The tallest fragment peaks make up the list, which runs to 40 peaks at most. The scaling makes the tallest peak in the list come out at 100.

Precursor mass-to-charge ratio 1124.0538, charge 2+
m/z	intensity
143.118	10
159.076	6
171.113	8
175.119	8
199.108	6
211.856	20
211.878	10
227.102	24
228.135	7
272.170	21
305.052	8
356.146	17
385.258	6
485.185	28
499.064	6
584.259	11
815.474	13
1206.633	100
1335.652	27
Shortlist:
  VAGTPEEEVEPMYGPLYLPR | probable, 90%
Modifications: none; Elemental formula: C102H155N23O32S; Calculated mass: 2246.0929 Da; Explained intensity: 87%; Protein match: Sulfite reductase [NADPH] hemoprotein beta-component (cysI, O32213); Species: Bacillus subtilis
Annotated peaks:
y1: 175.119
y2: 272.170
y3: 385.258
y7: 815.474
y10: 1206.633
y11: 1335.652
b2: 171.113
b3: 228.135
a2: 143.118
GT internal: 159.076
TP internal: 199.108
PE internal: 227.102
PEE internal: 356.146
PEEE internal: 485.185
PEEEV internal: 584.259

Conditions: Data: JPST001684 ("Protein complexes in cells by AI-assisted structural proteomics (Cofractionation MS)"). Taxonomy: Bacillus subtilis subsp. subtilis str. 168. Conditions of this sample: strain: 168. Proteins were subjected to digestion with trypsin. Instrument used: Q Exactive.